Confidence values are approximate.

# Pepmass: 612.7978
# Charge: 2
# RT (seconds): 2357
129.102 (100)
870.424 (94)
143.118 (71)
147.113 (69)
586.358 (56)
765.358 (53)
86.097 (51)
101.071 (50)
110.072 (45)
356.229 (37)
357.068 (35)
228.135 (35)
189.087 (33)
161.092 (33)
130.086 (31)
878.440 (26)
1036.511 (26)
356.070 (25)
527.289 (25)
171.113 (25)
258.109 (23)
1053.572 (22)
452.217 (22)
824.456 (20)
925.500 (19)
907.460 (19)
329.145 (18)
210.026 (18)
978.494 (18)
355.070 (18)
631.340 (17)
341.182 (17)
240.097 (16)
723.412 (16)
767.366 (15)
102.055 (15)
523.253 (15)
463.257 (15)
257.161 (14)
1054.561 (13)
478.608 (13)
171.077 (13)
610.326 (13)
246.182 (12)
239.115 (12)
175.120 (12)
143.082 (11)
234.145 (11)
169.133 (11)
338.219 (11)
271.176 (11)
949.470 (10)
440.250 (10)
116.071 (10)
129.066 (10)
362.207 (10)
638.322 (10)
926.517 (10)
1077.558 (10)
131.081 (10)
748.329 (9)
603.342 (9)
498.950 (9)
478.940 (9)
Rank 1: TSSAINQASMSK
Estimated probability: 99%
Molecular formula: C48H85N15O20S
Monoisotopic mass: 1223.5816 Da
Protein match: Junctional cadherin 5-associated protein (Jcad, Q5DTX6)
Species: Mus musculus
Order not shown by the fragments: T1-S2, N6-Q7, S9-M10
Annotated peaks: 86.097 (immonium L/I) | 101.071 (immonium Q) | 129.102 (y1-H2O) | 130.086 (y1-NH3) | 147.113 (y1) | 161.092 (a2) | 171.077 (b2-H2O) | 189.087 (b2) | 234.145 (y2) | 258.109 (b3-H2O) | 329.145 (b4-H2O) | 452.217 (y4) | 523.253 (y5) | 748.329 (y7-NH3) | 765.358 (y7) | 878.440 (y8) | 949.470 (y9) | 1036.511 (y10)
Probably co-isolated: GLGATTHPTAAVK, charge 2, m/z 612.34; its peaks: 171.113 (b2) | 228.135 (b3) | 246.182 (y2) | 586.358 (y6) | 638.322 (b7) | 723.412 (y7) | 907.460 (b10) | 1053.572 (y11)

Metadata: Taxon: Mus musculus. Proteins were cut into peptides with trypsin. MS instrument: Q Exactive Plus.